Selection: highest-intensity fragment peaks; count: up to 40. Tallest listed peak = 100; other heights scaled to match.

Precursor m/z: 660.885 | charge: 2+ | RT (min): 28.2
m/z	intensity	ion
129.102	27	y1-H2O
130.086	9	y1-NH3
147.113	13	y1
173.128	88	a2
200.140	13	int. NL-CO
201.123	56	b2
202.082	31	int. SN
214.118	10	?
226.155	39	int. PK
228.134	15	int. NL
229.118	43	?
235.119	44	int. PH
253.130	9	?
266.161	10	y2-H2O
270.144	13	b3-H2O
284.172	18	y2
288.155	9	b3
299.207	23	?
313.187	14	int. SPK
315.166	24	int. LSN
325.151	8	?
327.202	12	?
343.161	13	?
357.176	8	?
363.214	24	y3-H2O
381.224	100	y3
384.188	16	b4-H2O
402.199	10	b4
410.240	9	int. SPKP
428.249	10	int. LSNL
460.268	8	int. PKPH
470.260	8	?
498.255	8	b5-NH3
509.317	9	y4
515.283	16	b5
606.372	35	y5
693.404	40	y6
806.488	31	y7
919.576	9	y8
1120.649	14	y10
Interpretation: SLSNLLSPKPHK
Chance of being right: 99%
Lower-ranked matches: nothing close
Modifications: none
Elemental formula: C59H101N17O17
Monoisotopic mass: 1319.7561 Da
Intensity explained: 85%
Neutral mass: 1319.755 Da
Order not fixed by the main ion series: S1-L2

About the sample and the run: The sample: run type: standard. The data were collected using HCD fragmentation. These are synthetic peptides, not a digest.